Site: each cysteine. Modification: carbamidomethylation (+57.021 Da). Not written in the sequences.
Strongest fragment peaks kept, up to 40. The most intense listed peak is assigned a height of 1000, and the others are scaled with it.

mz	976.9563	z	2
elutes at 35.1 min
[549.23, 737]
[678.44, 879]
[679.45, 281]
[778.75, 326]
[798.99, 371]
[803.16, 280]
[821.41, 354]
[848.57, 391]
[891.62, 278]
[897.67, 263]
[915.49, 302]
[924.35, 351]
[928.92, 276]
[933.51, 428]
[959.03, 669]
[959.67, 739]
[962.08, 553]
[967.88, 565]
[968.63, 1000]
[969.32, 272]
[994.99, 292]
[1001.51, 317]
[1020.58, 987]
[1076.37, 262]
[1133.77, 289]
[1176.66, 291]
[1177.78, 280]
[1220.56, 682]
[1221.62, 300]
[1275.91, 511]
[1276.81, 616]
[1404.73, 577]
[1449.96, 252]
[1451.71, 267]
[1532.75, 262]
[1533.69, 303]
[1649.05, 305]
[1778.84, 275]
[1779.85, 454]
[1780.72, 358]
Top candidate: DAAVFTQSLDQVEQDMR
Confidence: 99%
Modifications: none; Mass error: +1.8 ppm; Explained intensity: 51%; Measured neutral mass: 1951.898 Da; Order not fixed by the main ion series: D1-A3, T6-Q7, D10-Q11, D15-M16
Assigned peaks:
[549.23, 737] y4
[678.44, 879] y5
[679.45, 281] y5+i
[778.75, 326] none
[798.99, 371] y13²⁺
[803.16, 280] none
[821.41, 354] none
[848.57, 391] y14²⁺
[891.62, 278] none
[897.67, 263] none
[915.49, 302] b9-H2O
[924.35, 351] none
[928.92, 276] none
[933.51, 428] b9
[959.03, 669] none
[959.67, 739] none
[962.08, 553] none
[967.88, 565] parent-H2O²⁺
[968.63, 1000] none
[969.32, 272] none
[994.99, 292] none
[1001.51, 317] none
[1020.58, 987] y8
[1076.37, 262] none
[1133.77, 289] y9
[1176.66, 291] b11
[1177.78, 280] none
[1220.56, 682] y10
[1221.62, 300] y10+i
[1275.91, 511] b12
[1276.81, 616] none
[1404.73, 577] b13
[1449.96, 252] y12
[1451.71, 267] none
[1532.75, 262] b14
[1533.69, 303] b14+i
[1649.05, 305] none
[1778.84, 275] b16
[1779.85, 454] none
[1780.72, 358] none

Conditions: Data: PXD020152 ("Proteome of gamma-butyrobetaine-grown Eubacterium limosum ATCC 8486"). Source organism: Eubacterium limosum. Experimental condition: strain: ATCC 8486; genome: CP019962.1; material: cells; treatment: gamma-butyrobetaine as growth substrate; dose: 50 mM; medium: defined anaerobic low salt medium. The peptides result from digestion with trypsin. The instrument in this experiment was Orbitrap Fusion. Low-resolution MS/MS; allow 0.5 m/z on fragment masses.